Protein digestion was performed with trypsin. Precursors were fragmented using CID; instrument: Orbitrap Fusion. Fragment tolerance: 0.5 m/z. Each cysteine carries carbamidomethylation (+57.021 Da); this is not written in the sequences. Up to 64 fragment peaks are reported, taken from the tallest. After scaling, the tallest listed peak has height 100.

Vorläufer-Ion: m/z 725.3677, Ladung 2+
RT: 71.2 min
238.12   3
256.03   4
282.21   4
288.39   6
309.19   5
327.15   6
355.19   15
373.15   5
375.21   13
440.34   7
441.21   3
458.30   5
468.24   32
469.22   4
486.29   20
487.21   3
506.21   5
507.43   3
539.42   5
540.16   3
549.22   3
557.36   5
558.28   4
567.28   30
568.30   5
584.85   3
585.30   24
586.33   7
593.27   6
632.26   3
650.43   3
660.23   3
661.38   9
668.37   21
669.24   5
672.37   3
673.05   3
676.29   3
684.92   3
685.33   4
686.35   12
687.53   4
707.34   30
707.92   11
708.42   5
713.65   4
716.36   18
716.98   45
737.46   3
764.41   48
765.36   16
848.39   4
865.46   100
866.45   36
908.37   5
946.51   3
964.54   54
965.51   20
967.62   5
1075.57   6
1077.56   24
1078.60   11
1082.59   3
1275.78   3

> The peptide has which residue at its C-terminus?
R (arginine).

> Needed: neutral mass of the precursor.
Computed: 1448.721 Da. Method: (m/z − 1.00728) × 2.

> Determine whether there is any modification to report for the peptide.
No modifications to list.

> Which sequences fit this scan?
EGSVLVTGNSMSLR (prob. 99%)

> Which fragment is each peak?
| m/z | ion |
|---|---|
| 256.03 | b3-H2O |
| 355.19 | b4-H2O |
| 373.15 | b4 |
| 375.21 | y3 |
| 458.30 | a5 |
| 468.24 | b5-H2O |
| 486.29 | b5 |
| 487.21 | b5 isotope |
| 506.21 | y4 |
| 539.42 | y10 2+ |
| 557.36 | a6 |
| 567.28 | b6-H2O |
| 585.30 | b6 |
| 586.33 | b6 isotope |
| 593.27 | y5 |
| 668.37 | b7-H2O |
| 669.24 | b7-H2O isotope |
| 686.35 | b7 |
| 687.53 | b7 isotope |
| 707.34 | y6 |
| 716.36 | parent-H2O 2+ |
| 764.41 | y7 |
| 765.36 | y7 isotope |
| 848.39 | y8-NH3 |
| 865.46 | y8 |
| 866.45 | y8 isotope |
| 946.51 | y9-H2O |
| 964.54 | y9 |
| 965.51 | y9 isotope |
| 1075.57 | b11 |
| 1077.56 | y10 |
| 1078.60 | y10 isotope |
| 1275.78 | b13 |

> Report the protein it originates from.
Uncharacterized protein (AB1Y20_012038, A0AB34IQX5), residues 215 to 228.

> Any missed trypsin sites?
No missed sites.